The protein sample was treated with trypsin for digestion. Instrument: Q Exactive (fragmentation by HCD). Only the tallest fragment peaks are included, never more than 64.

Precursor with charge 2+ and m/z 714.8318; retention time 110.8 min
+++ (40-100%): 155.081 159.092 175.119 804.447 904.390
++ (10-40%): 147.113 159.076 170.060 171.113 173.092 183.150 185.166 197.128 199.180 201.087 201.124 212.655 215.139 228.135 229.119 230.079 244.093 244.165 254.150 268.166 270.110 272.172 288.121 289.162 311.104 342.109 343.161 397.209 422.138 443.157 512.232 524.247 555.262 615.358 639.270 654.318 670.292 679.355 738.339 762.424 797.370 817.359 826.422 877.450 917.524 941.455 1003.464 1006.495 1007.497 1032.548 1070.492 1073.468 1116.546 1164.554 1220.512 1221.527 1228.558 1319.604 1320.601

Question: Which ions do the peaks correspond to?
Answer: y1 175.119; y5 679.355; y6 826.422; y7 941.455; y8 1070.492; y10 1228.558; b2 201.087; b3 288.121; y5-CH4SO 615.358; y6-CH4SO 762.424; y7-CH4SO 877.450; y8-CH4SO 1006.495; y11-H2O^2 670.292; b3-H2O 270.110; a2 173.092; y8-CH4SO M+1 1007.497

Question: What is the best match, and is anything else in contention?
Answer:
  AESAEDFPM[+15.9949]LFR: probable
Likely also present: WGDEVEYM[+15.9949]LVSFDHENR (3+), giving y2 289.162; y4 555.262; y6 817.359; y7 904.390; y9 1116.546